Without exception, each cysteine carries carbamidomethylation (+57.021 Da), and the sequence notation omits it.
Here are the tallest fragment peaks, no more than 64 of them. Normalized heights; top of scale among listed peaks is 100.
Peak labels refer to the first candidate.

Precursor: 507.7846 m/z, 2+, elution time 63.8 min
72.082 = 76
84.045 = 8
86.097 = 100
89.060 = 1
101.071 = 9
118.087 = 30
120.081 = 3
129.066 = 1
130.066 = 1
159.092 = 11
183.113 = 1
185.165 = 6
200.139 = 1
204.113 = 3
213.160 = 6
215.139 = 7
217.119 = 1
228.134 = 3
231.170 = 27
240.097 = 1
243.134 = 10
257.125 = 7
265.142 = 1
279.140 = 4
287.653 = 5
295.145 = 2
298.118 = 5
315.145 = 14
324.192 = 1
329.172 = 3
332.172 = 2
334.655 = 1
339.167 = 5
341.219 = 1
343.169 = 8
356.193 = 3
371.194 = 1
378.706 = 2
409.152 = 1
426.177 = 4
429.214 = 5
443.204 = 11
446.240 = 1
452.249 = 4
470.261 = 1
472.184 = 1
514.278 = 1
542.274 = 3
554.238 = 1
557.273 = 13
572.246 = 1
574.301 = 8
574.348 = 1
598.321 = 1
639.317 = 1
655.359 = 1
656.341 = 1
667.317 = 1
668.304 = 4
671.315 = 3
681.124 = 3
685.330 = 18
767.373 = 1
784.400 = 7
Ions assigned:
ion	m/z
imm. V	72.082
imm. E-H2O	84.045
imm. L/I	86.097
imm. Q	101.071
y1+	118.087
imm. W	159.092
int QV-CO	200.139
y2-H2O+	213.160
a2+	215.139
int QV	228.134
y2+	231.170
b2+	243.134
int QQ	257.125
int WQ	315.145
int QVL	341.219
int QQV	356.193
b3+	429.214
int WQQ	443.204
int WQQV	542.274
b4+	557.273
int EWQQ	572.246
b5-H2O+	667.317
b5-NH3+	668.304
b5+	685.330
b6-NH3+	767.373
b6+	784.400
Putative peptide: LEWQQVLV
Probability correct: 99%
Modifications: none | Formula: C48H75N11O13 | Calculated mass: 1013.5546 Da | Matched intensity: 80% | Measured neutral mass: 1013.555 Da | Order taken from the database: L1-E2

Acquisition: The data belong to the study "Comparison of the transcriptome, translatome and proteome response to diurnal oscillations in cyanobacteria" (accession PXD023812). Organism(s): Synechocystis sp. PCC 6803 substr. GT-I. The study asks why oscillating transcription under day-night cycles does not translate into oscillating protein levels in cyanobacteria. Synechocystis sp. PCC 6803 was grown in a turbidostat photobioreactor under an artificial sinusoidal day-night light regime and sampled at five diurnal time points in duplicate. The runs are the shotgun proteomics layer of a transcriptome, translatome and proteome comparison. Sample details: strain: PCC 6803 substrain GT-I; material: cells; medium: BG-11; setting: turbidostat photobioreactor, artificial day-night light regime, 7% CO2. Protein cleavage by trypsin. Fragmentation: HCD; instrument: Q Exactive HF.